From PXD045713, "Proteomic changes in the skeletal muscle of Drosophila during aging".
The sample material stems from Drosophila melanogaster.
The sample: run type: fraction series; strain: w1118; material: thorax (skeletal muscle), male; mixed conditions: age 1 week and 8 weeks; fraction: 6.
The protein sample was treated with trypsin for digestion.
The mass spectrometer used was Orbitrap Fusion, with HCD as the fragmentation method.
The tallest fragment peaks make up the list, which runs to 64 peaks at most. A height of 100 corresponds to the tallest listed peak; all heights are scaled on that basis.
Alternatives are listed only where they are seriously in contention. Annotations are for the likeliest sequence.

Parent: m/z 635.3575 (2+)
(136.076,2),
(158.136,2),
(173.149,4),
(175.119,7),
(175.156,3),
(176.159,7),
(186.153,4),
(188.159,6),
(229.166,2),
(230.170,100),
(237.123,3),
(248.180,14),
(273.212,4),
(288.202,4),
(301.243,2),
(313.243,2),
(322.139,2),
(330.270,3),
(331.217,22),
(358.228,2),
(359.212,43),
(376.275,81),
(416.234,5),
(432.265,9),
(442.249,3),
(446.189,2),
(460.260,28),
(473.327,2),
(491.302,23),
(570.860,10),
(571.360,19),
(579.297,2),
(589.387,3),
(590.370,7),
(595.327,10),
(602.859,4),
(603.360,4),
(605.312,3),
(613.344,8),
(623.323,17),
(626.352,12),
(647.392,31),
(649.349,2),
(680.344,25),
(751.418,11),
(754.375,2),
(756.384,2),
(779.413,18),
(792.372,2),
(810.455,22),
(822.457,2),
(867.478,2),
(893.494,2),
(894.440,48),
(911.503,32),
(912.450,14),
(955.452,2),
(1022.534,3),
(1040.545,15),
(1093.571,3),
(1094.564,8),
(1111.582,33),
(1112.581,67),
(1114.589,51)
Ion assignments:
Y immonium: 136.076
cleaved tag: 230.170
int. TYG: 322.139
a1: 331.217
b1: 359.212
y1: 376.275
a2: 432.265
b2-18: 442.249
b2: 460.260
y2: 491.302
y3: 590.370
a3: 595.327
b3-18: 605.312
b3: 623.323
prec-18(2+): 626.352
y4: 647.392
b4: 680.344
a5: 751.418
b5: 779.413
y5: 810.455
y6-18: 893.494
b6: 894.440
y6: 911.503
Peptide candidates:
- (+229.16)-ETYGVDK(+229.16)	0.99
Chemical formula: C51[13C]8H94N10[15N]2O18; Calculated mass: 1268.7018 Da; From protein: GH16843p (CG2159, Q8I941); Protein positions: 63-69; Precursor neutral mass: 1268.700 Da; Residues the ladder does not order: none